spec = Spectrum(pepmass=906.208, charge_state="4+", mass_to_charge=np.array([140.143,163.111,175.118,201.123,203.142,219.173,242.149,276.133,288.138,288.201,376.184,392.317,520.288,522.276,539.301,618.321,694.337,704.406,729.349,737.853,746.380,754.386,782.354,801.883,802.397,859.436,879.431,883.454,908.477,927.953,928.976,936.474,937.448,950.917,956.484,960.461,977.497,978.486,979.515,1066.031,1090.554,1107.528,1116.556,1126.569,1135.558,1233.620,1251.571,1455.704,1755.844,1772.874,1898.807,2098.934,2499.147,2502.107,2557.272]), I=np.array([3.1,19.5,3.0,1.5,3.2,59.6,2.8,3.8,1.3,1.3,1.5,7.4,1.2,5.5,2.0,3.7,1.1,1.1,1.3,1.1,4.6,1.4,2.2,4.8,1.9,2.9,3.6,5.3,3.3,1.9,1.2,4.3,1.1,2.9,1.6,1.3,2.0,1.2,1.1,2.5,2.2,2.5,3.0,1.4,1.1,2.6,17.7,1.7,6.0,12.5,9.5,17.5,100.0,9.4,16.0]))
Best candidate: FQSAAIGALQEASEAYLVGLFEDTNLC[Carbamidomethyl]AIHAK[Formyl]R (prob. 40%)
Precursor neutral mass: 3620.803 Da
Ions assigned:
y1: 175.118
b2: 276.133
y4-NH3: 522.276
y4: 539.301
b6: 618.321
b8-NH3: 729.349
b8: 746.380
y13++: 801.883
y7: 883.454
y16-NH3++: 927.953
y16++: 936.474
y8-NH3: 979.515
y18-NH3++: 1066.031
b11: 1116.556
y12: 1455.704
y15-NH3: 1755.844
y15: 1772.874

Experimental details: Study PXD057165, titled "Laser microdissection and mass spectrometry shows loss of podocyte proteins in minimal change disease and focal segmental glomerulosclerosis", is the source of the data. The sample was taken from Homo sapiens. Sample conditions: material: kidney glomeruli (laser-microdissected, FFPE biopsy); clinical group: primary focal segmental glomerulosclerosis. The proteins had been digested by trypsin. Instrument used: Q Exactive.